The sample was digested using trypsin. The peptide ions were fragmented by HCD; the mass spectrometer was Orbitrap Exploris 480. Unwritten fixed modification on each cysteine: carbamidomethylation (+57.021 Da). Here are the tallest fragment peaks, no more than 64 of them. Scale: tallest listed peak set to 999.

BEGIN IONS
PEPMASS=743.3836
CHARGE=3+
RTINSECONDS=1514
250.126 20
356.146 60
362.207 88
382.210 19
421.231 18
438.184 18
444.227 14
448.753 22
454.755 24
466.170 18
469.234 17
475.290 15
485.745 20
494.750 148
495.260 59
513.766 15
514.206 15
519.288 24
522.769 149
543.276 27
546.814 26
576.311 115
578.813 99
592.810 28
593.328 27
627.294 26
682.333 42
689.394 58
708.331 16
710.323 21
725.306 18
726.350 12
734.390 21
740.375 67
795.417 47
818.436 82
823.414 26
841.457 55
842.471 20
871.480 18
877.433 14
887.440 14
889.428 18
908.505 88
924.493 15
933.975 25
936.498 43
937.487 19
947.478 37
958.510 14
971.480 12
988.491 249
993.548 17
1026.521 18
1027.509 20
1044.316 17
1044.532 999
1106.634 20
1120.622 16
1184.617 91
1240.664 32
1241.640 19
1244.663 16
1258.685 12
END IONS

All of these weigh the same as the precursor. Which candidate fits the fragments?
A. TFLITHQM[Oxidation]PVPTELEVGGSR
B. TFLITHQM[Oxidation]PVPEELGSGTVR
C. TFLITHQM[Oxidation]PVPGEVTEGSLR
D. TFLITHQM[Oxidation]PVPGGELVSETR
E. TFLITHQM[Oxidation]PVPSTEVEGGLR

B. b and y ions matched to peaks: 16 for A, 20 for B, 16 for C, 16 for D and 16 for E.

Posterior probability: 99%
What each peak is: 519.288 is y(5) | 576.311 is y(6) | 689.394 is y(7) | 818.436 is y(8) | 947.478 is y(9) | 1044.532 is y(10) | 522.769 is y(10)^2 | 1240.664 is y(12) | 877.433 is y(16)^2 | 933.975 is y(17)^2 | 362.207 is b(3) | 475.290 is b(4) | 841.457 is b(7) | 421.231 is b(7)^2 | 988.491 is b(8) | 494.750 is b(8)^2 | 543.276 is b(9)^2 | 1184.617 is b(10) | 592.810 is b(10)^2 | 1027.509 is b(19)^2 | 1026.521 is y(10)-H2O | 513.766 is y(10)-H2O^2 | 924.493 is b(8)-CH4SO | 485.745 is b(8)-H2O^2 | 1120.622 is b(10)-CH4SO | 356.146 is int. PEE | 514.206 is int. THQM[Oxidation]